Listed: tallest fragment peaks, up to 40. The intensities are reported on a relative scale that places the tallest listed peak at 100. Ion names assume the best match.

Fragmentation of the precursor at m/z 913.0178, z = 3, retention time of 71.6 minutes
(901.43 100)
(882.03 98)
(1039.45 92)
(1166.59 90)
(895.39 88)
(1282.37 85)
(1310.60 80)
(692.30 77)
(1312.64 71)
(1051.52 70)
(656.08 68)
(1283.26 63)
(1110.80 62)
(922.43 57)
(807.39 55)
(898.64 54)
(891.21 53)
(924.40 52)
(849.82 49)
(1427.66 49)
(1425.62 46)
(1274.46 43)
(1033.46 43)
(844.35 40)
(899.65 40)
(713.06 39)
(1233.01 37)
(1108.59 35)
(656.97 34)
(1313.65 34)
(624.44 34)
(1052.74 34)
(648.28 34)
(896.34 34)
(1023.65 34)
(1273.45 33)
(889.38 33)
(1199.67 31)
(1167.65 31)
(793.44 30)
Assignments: y5 692.30, y6 +D 807.39, y7 +D 922.43, y8 +E 1051.52, y9 +D 1166.59, y11 +GS 1310.60, y11^2 656.08, y12 +D 1425.62, y14^2 +C[+57.0215]L 849.82, b5 624.44, b8 +GDQ 924.40, b9 +D 1039.45, b11 +C[+57.0215]L 1312.64, b12 +D 1427.66, b18^2 1023.65, b19^2 +C[+71.0371] 1110.80, b22^2 +EDV 1282.37, y9 13C 1167.65, b11 13C 1313.65
Likeliest peptide: HLVC[+57.0215]NGDQDC[+57.0215]LDGSDEDDC[+71.0371]EDVR
Est. probability: 85%
Formula: C104H161N33O48S3
Bonds covered: 12 of 22
Neutral mass: 2736.032 Da
Order not fixed by the main ion series: H1-N5, G6-Q8, C10-L11, G13-S14, E20-V22

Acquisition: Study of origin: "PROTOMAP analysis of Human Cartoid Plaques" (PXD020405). Species sampled: Homo sapiens. The sample: material: carotid atherosclerotic plaque tissue; clinical group: carotid atherosclerosis; method: SDS-PAGE in-gel tryptic digest, label-free LC-MS/MS; fraction: gel band 8. enzyme=trypsin. Fragmentation = CID. The fragment scans are low resolution (about ±0.5 m/z).